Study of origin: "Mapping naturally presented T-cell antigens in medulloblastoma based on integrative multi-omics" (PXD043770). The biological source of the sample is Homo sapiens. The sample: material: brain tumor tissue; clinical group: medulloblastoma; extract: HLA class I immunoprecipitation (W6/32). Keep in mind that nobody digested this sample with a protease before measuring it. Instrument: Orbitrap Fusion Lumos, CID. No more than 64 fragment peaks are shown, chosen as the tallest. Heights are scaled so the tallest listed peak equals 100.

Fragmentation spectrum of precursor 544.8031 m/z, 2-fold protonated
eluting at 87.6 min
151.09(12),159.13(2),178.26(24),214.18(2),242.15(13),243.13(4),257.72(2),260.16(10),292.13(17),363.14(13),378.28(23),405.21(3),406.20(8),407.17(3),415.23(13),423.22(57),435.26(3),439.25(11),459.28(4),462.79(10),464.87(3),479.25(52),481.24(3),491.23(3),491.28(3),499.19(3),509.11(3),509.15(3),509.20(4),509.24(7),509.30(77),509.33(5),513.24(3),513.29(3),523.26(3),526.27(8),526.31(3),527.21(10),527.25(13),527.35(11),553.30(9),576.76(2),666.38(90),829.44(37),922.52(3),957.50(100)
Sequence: LPDINIYQL - firm
Mods: none
Theoretical neutral mass: 1087.5914 Da
Precursor error: +0.3 ppm
Explained intensity: 52%
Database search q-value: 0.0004
From protein: Histone-lysine N-methyltransferase SMYD3 (SMYD3, Q9H7B4)
Species: Homo sapiens
Matched peaks: b8 (957.50), b6 (666.38), y3 (423.22), b7 (829.44), int(YQ) (292.13), y2-H2O (242.15), b4 (439.25), y2 (260.16), b5 (553.30), y3-NH3 (406.20), y2-NH3 (243.13), y3-H2O (405.21)